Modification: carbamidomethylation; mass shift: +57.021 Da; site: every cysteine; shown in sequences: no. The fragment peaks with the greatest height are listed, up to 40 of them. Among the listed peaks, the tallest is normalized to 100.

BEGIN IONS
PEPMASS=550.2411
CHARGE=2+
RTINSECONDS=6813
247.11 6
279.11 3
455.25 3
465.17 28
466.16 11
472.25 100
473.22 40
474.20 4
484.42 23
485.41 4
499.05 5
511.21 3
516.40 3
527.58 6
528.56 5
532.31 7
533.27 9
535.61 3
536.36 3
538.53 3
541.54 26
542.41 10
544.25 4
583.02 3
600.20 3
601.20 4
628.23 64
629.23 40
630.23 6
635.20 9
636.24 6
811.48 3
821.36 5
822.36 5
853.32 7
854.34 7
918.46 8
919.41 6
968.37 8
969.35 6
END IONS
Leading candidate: DYWYPQDL
Certainty: confident, 99%
Elemental formula: C53H66N10O16; Matched intensity: 64%; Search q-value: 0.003; From protein: Glutathione S-transferase theta-1 (GSTT1, P30711); Taxon: Homo sapiens; Neutral mass: 1098.468 Da; Termini: one end was not made by the enzyme; Order not shown by the fragments: D1-Y2, P5-Q6
Interpreted peaks:
ion	m/z
y2	247.11
y4	472.25
y5	635.20
y6	821.36
b2	279.11
b3	465.17
b4	628.23
b6	853.32
b7	968.37
y4-17	455.25
a4	600.20
precursor-18(2+)	541.54
b3+i	466.16
y4+i	473.22
b7+i	969.35

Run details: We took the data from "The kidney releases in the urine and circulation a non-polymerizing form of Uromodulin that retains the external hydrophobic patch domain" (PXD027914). The sample is from Homo sapiens. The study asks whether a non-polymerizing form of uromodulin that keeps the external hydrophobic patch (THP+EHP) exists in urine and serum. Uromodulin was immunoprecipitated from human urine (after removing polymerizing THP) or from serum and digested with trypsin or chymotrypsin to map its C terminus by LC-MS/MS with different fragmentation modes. Experimental condition: method: Orbitrap Fusion Lumos, chymotrypsin digest, CID. For digestion, chymotrypsin was used. Fragmentation = CID. MS2 resolution: low (0.5 m/z tolerance).